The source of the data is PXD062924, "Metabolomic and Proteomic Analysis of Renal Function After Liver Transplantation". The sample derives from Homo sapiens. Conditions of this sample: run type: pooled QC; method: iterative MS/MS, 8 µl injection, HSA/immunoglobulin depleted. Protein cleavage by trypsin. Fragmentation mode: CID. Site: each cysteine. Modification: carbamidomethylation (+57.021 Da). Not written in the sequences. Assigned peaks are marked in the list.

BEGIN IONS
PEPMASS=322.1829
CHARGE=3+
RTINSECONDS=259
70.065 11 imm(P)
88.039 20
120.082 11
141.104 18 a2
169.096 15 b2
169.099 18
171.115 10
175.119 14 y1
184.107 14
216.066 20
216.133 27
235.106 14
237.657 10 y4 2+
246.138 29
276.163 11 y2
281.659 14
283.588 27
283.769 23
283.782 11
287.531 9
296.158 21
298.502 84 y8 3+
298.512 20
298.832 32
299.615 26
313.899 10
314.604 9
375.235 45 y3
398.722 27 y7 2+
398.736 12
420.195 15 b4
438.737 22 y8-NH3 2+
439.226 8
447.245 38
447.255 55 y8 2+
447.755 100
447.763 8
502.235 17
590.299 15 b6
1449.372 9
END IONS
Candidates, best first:
1. APNHAVVTR, 0.99
Chemical formula: C41H69N15O12 | Calculated mass: 963.5250 Da | Error: +1.9 ppm | Explained intensity: 38% | Backbone bonds with an ion: 7 of 8 | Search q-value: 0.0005